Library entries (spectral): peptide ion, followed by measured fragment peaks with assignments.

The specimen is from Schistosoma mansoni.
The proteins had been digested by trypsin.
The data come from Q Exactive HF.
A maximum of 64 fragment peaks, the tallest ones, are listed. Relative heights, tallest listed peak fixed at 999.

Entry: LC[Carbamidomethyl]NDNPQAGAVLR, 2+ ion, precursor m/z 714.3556
100.048: 39
101.071: 37 Imm-Q
110.072: 68
112.592: 57
112.596: 42
120.081: 58
129.102: 354
130.086: 86
131.118: 228
132.373: 39
136.075: 216
147.113: 188
147.119: 37
159.091: 266
175.119: 120 y1
199.317: 50
199.328: 170
200.164: 45
215.139: 95
240.908: 41
246.124: 89 a2
267.116: 177
274.120: 204 b2
275.081: 43
295.111: 246
298.153: 44
333.192: 393
364.132: 107
382.143: 303
387.271: 50 y3
390.105: 78 C[Carbamidomethyl]ND internal
394.168: 51
420.223: 458
437.535: 51
515.329: 109 y5
550.215: 92
586.364: 80 y6
707.527: 65
754.998: 64
811.478: 999 y8
907.458: 66
924.650: 64
925.519: 226 y9
968.440: 78
1006.959: 67
1028.776: 77
1040.539: 110 y10
1154.589: 364 y11
Conf.: 0.99

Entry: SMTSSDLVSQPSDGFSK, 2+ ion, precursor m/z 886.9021
129.102: 91 y1-18
130.983: 19
133.533: 18
139.523: 19
143.081: 161
147.112: 49 y1
171.076: 45
175.008: 24
175.118: 34
191.084: 126 a2
219.079: 154 b2
234.144: 56 y2
249.106: 25
249.702: 22
251.820: 22
261.155: 57
272.175: 155
290.099: 29 SSD internal
300.170: 203
302.116: 39 b3-18
320.127: 44 b3
373.134: 39
376.181: 74
389.148: 53 b4-18
391.146: 40 TSSD internal
393.727: 61
393.769: 130
393.795: 50
399.237: 173
438.233: 277 y4
489.267: 167
553.260: 66 y5
588.339: 40
591.203: 55 b6-18
596.265: 33
609.212: 34 b6
719.335: 67 y7-18
737.345: 999 y7
823.312: 34
848.383: 131 y8-17
870.474: 40
883.518: 40
899.393: 41
952.433: 717 y9
1027.390: 46
1051.502: 180 y10
1064.028: 54
1332.058: 51
1366.623: 92
1574.724: 121
1575.080: 390
1575.286: 135
Conf.: 0.99